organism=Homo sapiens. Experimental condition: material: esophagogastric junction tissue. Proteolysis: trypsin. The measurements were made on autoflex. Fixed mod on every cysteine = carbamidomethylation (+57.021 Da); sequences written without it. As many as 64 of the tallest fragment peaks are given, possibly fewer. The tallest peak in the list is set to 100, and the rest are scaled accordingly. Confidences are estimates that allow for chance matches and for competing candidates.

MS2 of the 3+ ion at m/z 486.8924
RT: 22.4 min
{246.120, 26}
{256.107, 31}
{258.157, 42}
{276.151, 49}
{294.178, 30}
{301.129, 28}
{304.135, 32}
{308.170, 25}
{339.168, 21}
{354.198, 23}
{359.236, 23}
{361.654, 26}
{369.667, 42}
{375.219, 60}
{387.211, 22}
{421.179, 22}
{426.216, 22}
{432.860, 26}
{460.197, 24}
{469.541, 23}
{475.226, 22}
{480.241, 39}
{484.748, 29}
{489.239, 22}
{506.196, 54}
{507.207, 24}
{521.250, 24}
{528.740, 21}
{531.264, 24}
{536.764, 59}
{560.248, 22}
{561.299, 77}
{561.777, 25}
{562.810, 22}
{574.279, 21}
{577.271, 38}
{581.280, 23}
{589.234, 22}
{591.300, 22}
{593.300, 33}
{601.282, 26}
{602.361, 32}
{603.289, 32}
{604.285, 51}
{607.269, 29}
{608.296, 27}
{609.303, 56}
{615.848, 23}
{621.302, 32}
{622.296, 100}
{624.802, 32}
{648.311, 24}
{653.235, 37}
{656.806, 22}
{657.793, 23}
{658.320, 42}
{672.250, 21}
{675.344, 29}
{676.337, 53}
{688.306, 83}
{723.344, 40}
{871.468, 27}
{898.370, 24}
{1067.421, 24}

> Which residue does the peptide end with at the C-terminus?
That is lysine (K).

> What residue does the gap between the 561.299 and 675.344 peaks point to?
The spacing of 114.045 matches asparagine (N), whose residue mass is 114.043.

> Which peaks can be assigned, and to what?
y2 276.151, y3 375.219, y4 561.299, y5 675.344, y8++ 536.764, y9++ 601.282, b7 898.370, y5-NH3 658.320, y10-NH3++ 656.806, b4-H2O 506.196, b5-H2O 653.235, b8-NH3 1067.421

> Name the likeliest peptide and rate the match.
  EQEHM[+15.9949]INWVEK (confidence 0.99)

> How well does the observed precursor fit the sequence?
The m/z calculates to 486.8942, so the error is -3.8 ppm.

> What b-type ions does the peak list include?
b7.

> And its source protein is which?
ATP synthase peripheral stalk subunit b, mitochondrial (ATP5PB, P24539), residues 211 to 221.